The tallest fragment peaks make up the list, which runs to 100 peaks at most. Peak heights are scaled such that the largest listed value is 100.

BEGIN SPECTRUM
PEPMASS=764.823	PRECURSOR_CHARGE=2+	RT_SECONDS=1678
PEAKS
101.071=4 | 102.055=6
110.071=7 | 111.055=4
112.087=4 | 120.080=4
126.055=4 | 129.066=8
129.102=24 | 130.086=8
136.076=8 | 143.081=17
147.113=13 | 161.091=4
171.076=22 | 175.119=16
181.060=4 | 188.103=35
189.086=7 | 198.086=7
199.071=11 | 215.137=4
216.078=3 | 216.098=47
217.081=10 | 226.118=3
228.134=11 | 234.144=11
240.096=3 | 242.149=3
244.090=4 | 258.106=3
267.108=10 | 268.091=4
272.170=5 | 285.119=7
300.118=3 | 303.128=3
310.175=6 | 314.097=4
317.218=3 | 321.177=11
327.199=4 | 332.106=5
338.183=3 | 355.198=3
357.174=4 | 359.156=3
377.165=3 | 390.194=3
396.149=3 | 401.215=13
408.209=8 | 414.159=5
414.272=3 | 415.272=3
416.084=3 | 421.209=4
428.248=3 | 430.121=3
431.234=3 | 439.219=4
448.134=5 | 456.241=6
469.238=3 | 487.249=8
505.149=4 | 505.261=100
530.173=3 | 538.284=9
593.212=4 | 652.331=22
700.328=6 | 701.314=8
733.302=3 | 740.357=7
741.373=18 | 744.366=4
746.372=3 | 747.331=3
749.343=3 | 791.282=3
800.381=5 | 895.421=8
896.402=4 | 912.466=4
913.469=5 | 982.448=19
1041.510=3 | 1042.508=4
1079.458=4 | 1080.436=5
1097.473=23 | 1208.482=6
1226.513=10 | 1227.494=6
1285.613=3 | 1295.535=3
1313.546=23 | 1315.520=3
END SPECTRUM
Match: NTSEDSENFPSSSK
Confidence: 99%
Monoisotopic mass: 1527.6325 Da
Cleavages seen: 11 of 13
Protein's organism: Homo sapiens
Observed mass: 1527.631 Da
Order not fixed by the main ion series: N1-T2, E7-N8
Peak identities: y1 +K 147.113, y2 +S 234.144, y3 +S 321.177, y4 +S 408.209, y5 +P 505.261, y6 +F 652.331, y8 +EN 895.421, y9 +S 982.448, y10 +D 1097.473, y11 +E 1226.513, y12 +S 1313.546, b2 +NT 216.098, b3 +S 303.128, b11 1208.482, y1-H2O 129.102, y1-NH3 130.086, y4-H2O 390.194, y5-H2O 487.249, y7-NH3 749.343, y10-H2O 1079.458, y10-NH3 1080.436, y12-H2O 1295.535, b2-H2O 198.086, b2-NH3 199.071, b3-H2O 285.119, b4-H2O 414.159, b5-NH3 530.173, a2 188.103, internal TS-CO 161.091, internal TS-H2O 171.076, internal TS 189.086, internal SE 217.081, internal EN 244.090, internal SED-H2O 314.097, internal SED 332.106, internal PSSS 359.156, imm(E) 102.055, imm(F) 120.080

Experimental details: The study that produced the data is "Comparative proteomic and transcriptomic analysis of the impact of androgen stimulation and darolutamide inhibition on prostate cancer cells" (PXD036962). Biological source: Homo sapiens. The sample: strain: VCaP; material: prostate cancer cell line. Proteins were subjected to digestion with trypsin. Instrument used: Q Exactive Plus. Fragmentation used: HCD.